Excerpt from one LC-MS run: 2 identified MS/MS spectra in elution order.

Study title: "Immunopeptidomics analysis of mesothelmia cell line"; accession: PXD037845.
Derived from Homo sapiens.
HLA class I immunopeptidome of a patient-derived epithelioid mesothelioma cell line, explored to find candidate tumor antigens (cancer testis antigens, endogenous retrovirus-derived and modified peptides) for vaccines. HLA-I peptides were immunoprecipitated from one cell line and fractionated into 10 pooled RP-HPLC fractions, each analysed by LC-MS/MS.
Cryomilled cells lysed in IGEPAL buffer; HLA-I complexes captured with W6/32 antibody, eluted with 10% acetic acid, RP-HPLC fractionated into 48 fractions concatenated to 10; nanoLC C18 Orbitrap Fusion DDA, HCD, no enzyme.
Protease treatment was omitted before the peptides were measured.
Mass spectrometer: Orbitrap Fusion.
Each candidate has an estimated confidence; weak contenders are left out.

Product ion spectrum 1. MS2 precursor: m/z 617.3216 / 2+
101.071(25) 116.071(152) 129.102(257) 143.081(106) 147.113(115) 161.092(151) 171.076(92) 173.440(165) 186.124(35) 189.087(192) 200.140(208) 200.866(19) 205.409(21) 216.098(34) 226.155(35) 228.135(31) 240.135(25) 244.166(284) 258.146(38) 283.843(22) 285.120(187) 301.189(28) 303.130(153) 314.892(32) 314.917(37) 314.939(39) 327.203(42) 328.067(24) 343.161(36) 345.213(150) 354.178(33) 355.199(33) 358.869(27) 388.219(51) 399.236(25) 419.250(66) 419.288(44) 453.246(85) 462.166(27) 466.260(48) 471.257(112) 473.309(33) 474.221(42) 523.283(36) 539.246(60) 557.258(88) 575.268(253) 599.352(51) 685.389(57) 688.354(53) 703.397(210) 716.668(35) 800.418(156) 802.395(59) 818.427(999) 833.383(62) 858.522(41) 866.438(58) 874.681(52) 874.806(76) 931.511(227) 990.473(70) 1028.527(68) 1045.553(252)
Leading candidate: STNIDTEKTPK (prob. 99%)
Modified residues: none; Intensity explained: 67%; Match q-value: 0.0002; Neutral mass: 1232.629 Da; Residues whose order the peaks leave open: S1-T2, T6-E7
Fragment ions:
y1-H2O: 129.102
y1: 147.113
a2: 161.092
b2-H2O: 171.076
b2: 189.087
NI-CO internal: 200.140
TN internal: 216.098
y2-H2O: 226.155
NI internal: 228.135
EK-H2O internal: 240.135
y2: 244.166
EK internal: 258.146
b3-H2O: 285.120
b3: 303.130
y3-H2O: 327.203
NID internal: 343.161
y3: 345.213
y8(2+): 466.260
y4: 473.309
DTEK internal: 474.221
y9(2+): 523.283
y6-H2O: 685.389
y6: 703.397
y7-H2O: 800.418
y7: 818.427
y8: 931.511
b9: 990.473
y9-NH3: 1028.527
y9: 1045.553

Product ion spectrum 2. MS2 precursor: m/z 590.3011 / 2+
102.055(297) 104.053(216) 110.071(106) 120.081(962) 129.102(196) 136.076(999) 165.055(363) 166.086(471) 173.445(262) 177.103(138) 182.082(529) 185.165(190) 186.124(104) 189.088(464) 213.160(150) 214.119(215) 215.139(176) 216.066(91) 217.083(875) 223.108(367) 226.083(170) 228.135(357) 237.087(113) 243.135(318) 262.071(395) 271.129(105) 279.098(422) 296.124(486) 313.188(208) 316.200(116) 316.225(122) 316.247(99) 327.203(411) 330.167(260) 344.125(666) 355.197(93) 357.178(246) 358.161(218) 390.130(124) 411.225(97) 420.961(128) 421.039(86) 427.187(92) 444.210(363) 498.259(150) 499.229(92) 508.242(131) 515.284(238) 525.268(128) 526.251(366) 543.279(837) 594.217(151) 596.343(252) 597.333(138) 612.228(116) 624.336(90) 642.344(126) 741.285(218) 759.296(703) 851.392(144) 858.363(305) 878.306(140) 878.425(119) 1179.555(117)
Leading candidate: SELNVVLENY (prob. 99%)
Modified residues: none; Intensity explained: 43%; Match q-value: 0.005; Neutral mass: 1178.588 Da; Residues whose order the peaks leave open: S1-E2, L7-E8
Fragment ions:
Imm-E: 102.055
Imm-Y: 136.076
y1: 182.082
a2: 189.088
b2: 217.083
y2-NH3: 279.098
y2: 296.124
NVV internal: 313.188
LNV internal: 327.203
b3: 330.167
ELN internal: 357.178
b4-NH3: 427.187
b4: 444.210
a5: 515.284
b5-H2O: 525.268
b5-NH3: 526.251
b5: 543.279
b6-H2O: 624.336
b6: 642.344